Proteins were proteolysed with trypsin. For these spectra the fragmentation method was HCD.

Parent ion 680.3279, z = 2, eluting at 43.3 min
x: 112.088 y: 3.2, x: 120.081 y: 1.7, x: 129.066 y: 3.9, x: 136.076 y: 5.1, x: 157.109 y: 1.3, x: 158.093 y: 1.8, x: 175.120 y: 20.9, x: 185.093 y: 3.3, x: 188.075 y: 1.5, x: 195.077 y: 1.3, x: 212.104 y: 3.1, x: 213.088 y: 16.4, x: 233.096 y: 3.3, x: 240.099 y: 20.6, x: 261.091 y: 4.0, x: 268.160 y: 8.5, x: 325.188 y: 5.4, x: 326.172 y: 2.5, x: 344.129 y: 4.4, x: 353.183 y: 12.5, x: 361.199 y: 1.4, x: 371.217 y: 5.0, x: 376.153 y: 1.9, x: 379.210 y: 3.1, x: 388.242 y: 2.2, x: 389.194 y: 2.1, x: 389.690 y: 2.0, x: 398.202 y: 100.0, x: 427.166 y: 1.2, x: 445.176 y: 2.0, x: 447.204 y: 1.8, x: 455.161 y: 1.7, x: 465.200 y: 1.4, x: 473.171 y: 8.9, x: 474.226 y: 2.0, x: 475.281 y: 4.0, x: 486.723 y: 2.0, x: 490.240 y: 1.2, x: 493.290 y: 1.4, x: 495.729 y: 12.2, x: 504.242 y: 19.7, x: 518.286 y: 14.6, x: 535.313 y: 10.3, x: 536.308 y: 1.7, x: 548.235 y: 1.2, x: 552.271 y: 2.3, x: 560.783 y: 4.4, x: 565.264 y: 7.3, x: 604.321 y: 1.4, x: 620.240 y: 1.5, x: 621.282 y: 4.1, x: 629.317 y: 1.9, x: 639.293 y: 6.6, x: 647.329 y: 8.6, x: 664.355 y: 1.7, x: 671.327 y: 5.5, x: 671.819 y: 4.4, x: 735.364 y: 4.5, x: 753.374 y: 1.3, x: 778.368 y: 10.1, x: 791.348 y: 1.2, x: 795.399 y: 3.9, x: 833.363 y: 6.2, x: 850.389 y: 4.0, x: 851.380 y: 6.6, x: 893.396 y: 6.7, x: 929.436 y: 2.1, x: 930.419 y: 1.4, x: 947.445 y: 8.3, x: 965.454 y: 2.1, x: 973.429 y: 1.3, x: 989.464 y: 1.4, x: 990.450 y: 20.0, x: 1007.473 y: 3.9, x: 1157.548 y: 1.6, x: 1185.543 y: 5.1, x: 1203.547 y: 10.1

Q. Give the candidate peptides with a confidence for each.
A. {"(-17.03)-QQLPDMEFGRR": "99%"}

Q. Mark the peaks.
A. 112.088 = imm. R-NH3; 120.081 = imm. F; 157.109 = y1-H2O; 158.093 = y1-NH3; 175.120 = y1; 185.093 = int. PD-CO; 212.104 = a2; 213.088 = int. PD; 233.096 = int. ME-CO; 240.099 = b2; 261.091 = int. ME; 325.188 = a3; 326.172 = int. LPD; 344.129 = int. PDM; 353.183 = b3; 361.199 = int. FGR; 371.217 = y3-NH3; 388.242 = y3; 389.194 = y6-H2O++; 389.690 = y6-NH3++; 398.202 = y6++; 447.204 = y7-NH3++; 473.171 = int. PDME; 490.240 = int. EFGR; 495.729 = y8-NH3++; 504.242 = y8++; 518.286 = y4-NH3; 535.313 = y4; 548.235 = b5-NH3; 552.271 = y9-NH3++; 560.783 = y9++; 565.264 = b5; 620.240 = int. PDMEF; 647.329 = y5-NH3; 664.355 = y5; 671.327 = p-H2O++; 671.819 = p-NH3++; 778.368 = y6-NH3; 795.399 = y6; 893.396 = y7-NH3; 989.464 = y8-H2O; 990.450 = y8-NH3; 1007.473 = y8; 1157.548 = a10; 1185.543 = b10

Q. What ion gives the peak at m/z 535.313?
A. Peak m/z 535.313 -> y4: the last 4 residues (FGRR), charge 1+.